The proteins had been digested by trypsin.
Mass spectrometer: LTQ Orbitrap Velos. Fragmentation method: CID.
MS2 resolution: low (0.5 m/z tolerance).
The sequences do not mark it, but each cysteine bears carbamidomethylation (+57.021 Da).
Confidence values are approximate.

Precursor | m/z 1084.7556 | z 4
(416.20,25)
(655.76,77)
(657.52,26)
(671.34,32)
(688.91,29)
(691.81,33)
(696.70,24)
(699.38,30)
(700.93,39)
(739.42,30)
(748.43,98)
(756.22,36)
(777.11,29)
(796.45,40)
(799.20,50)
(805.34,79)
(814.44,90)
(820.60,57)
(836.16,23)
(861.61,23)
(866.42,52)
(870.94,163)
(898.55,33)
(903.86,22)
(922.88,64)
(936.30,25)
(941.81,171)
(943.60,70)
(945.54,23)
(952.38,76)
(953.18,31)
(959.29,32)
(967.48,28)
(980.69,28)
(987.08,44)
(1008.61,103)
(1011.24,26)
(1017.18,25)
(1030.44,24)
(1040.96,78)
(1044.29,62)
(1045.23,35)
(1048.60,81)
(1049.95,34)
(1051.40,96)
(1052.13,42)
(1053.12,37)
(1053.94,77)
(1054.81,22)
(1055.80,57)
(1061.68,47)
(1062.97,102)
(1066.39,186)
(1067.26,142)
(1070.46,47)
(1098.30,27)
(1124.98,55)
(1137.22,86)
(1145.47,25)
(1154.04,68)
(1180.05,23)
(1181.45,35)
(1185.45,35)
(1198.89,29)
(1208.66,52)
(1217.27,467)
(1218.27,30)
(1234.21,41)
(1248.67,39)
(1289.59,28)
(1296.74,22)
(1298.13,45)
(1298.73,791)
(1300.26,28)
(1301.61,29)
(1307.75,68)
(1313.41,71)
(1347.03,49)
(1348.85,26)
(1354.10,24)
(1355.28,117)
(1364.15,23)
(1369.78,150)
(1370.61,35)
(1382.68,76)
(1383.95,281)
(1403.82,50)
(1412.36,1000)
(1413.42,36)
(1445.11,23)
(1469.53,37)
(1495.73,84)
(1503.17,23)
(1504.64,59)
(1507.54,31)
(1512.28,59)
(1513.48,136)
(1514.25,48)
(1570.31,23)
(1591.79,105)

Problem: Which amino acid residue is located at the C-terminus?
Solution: It is lysine (K).

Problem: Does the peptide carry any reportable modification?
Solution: None.

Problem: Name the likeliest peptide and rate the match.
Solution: TQWPSAQGDTLQSIGGLYCNADGYLELSRPEYDTLCEK
Estimated probability: 0.99
Other candidates: none close

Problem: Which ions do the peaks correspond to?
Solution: y24^2 1412.36 | y21^2 1298.73 | y20^2 1217.27 | y23^2 1383.95 | y24^3 941.81 | b17^2 870.94 | y36^3 1369.78 | b14 or b28^2 1513.48 | y22^2 1355.28 | b29^2 1591.79 | y26^3 1008.61 | y6-NH3 or b14-H2O^2 748.43 | y27^3 1051.40 | b16^2 814.44 | y19^2 1137.22 | b14-H2O 1495.73 | y26^2 1512.28 | b11 1185.45 | b6 671.34 | b3 416.20

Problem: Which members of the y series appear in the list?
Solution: y19, y20, y21, y22, y23, y24, y26, y27 and y36.

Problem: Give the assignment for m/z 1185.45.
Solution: The annotation at m/z 1185.45 is b11, which stands for the first 11 residues (TQWPSAQGDTL), charge 1+.

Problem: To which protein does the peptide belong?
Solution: Transcription factor CBF/NF-Y/archaeal histone domain-containing protein (BN1723_008919, A0A0G4KK36), residues 1172 to 1209; it is shared, with other genes numbering 1.